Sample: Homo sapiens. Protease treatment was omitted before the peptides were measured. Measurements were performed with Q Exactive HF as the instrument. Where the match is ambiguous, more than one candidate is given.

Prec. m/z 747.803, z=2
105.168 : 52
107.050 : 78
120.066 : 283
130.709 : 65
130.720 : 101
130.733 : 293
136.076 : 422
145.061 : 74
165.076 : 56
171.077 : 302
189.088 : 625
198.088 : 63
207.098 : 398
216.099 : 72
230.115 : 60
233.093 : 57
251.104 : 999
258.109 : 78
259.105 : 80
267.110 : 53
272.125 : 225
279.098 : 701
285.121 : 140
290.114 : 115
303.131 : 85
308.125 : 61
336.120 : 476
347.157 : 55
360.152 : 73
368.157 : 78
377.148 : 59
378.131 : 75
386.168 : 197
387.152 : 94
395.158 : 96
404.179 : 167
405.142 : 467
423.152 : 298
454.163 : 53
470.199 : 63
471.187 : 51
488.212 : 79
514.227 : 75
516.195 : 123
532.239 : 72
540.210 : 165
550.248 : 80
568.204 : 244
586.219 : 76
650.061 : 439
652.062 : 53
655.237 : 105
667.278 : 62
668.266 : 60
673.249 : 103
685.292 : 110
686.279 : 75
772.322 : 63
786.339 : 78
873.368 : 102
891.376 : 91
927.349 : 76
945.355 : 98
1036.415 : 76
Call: DYGSYSGNTQGGTST
How sure: 99%
PTMs: none
Calculated monoisotopic mass: 1493.5906 Da
Protein match: Heterogeneous nuclear ribonucleoprotein U-like protein 1 (HNRNPUL1, Q9BUJ2)
Organism: Homo sapiens
Order not shown by the fragments: D1-Y2, G7-T9, Q10-T13
What each peak is: 251.104 a2, 279.098 b2, 189.088 y2-H2O, 336.120 b3, 405.142 b4-H2O, 136.076 imm(Y), 207.098 y2, 423.152 b4, 120.066 y1, 568.204 b5-H2O, 404.179 y5-H2O, 655.237 b6-H2O, 673.249 b6, 945.355 b9, 395.158 a4, 891.376 y10-H2O, 303.131 int(GGTS), 550.248 y6, 259.105 int(SGN), 586.219 b5, 927.349 b9-H2O, 145.061 int(GS), 360.152 int(SGNT), 532.239 y6-H2O, 216.099 int(NT), 198.088 int(NT-H2O), 308.125 a3, 230.115 int(TQ), 347.157 y4-H2O, 471.187 int(YGSY)